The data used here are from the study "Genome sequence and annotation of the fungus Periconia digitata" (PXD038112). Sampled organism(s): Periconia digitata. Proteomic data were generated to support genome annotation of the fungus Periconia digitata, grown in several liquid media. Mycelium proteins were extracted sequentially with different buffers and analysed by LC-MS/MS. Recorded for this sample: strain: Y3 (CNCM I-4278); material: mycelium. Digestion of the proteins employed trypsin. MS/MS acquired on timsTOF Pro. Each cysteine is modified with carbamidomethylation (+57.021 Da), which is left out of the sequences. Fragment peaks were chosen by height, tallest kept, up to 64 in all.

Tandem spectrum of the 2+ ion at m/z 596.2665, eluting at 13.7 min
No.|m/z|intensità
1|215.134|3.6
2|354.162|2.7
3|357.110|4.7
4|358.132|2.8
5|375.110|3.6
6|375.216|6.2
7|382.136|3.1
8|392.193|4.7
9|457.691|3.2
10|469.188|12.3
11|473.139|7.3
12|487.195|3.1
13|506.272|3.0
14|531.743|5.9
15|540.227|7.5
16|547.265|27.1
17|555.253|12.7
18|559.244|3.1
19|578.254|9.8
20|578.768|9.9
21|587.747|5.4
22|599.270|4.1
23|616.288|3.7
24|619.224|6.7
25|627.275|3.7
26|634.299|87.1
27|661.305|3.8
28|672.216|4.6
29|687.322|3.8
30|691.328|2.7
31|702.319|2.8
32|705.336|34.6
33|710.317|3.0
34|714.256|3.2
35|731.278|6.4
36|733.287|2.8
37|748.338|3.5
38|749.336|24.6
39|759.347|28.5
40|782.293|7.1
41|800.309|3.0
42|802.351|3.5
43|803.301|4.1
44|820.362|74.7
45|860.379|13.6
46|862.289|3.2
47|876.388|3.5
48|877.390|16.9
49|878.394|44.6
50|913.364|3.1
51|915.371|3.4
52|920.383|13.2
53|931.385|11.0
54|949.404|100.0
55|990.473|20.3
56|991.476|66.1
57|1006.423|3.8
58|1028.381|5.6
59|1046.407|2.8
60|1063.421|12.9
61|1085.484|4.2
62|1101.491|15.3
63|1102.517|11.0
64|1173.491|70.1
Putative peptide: EIEDASGDDLK - high, 99%
Precursor mass error: -9.9 ppm
Explained intensity: 43%
Protein match: non-chaperonin molecular chaperone ATPase (PDIGIT_LOCUS2044, A0A9W4U319)
Position in protein: 587-597
Precursor neutral mass: 1190.518 Da
Peptide ends: one end was not made by the enzyme
Residues whose order the peaks leave open: G7-K11
Interpreted peaks:
y_5 547.265
y_6 +S 634.299
y_7 +A 705.336
y_8 +D 820.362
y_9 +E 949.404
y_10^2 +I 531.743
b_4 487.195
y_6-H2O 616.288
y_7-H2O 687.322
y_8-H2O 802.351
y_9-H2O 931.385
b_3-H2O 354.162
b_4-H2O 469.188
b_5-H2O 540.227
SGDD internal 375.110